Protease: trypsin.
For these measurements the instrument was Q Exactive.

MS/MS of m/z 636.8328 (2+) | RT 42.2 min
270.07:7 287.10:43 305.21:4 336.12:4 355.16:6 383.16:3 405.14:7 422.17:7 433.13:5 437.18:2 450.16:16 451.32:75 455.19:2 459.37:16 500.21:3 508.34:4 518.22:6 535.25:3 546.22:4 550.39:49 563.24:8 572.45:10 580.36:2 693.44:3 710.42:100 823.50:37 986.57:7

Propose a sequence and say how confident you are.
* NGDYLC(cam)VK(tmtpro) | firm

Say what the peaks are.
451.32 → y1
550.39 → y2
710.42 → y3
823.50 → y4
986.57 → y5
287.10 → b3
450.16 → b4
563.24 → b5
270.07 → b3-NH3
433.13 → b4-NH3
546.22 → b5-NH3
422.17 → a4
535.25 → a5
437.18 → YLC(cam) internal
305.21 → intact tag